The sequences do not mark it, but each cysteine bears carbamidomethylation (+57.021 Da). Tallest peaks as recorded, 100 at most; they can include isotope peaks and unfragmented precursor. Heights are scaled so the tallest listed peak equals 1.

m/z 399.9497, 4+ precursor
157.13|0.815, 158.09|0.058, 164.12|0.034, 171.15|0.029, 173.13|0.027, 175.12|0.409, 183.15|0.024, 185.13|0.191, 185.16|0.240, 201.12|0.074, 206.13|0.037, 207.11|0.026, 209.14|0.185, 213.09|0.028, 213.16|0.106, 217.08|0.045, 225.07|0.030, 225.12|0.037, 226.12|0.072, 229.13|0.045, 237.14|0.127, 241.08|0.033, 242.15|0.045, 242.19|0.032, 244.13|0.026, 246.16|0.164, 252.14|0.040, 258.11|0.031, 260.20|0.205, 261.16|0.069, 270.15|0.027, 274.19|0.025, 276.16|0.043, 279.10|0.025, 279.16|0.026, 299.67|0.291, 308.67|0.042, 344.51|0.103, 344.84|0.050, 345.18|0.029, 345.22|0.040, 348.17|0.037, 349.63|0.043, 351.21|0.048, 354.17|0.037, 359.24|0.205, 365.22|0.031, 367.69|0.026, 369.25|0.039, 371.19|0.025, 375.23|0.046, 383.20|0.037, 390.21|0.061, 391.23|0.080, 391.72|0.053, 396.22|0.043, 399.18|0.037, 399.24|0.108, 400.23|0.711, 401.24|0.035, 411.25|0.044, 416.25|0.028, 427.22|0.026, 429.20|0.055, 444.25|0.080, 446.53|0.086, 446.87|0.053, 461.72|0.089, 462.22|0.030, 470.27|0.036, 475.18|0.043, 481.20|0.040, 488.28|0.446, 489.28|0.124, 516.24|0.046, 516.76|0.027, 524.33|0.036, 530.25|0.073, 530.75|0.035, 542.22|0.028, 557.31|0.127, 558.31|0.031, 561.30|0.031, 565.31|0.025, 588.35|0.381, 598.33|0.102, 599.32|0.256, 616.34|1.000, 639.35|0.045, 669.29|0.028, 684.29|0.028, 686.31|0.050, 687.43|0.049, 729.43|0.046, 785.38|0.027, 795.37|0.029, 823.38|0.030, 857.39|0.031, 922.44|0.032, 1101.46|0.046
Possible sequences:
1. HVEDGLRDHYDIK (highly likely, 90%)
Error: +0.3 ppm
Share of listed intensity explained: 12%
Source protein: TATA-binding protein interacting (TIP20) domain-containing protein (A0A8R2GDZ6)
Organism: Bombyx mori
Measured neutral mass: 1595.770 Da
What each peak is: 209.14 [a2]; 237.14 [b2]; 242.19 [y2-H2O]; 260.20 [y2]; 348.17 [b3-H2O]; 375.23 [y3]; 446.53 [b11 3+]; 446.87 [b11 3+ isotope]; 461.72 [b8 2+]; 462.22 [b8 2+ isotope]; 481.20 [b4]; 530.25 [b9 2+]; 530.75 [b9 2+ isotope]; 669.29 [b11 2+]; 922.44 [b8]

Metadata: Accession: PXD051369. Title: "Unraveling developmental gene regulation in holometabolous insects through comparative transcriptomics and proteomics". Derived from Bombyx mori. The sample: material: whole animal; time: pupa, day 3 post-pupation; stage: pupa. Protein cleavage by trypsin. Note that the data were acquired on Orbitrap Exploris 480 with HCD fragmentation.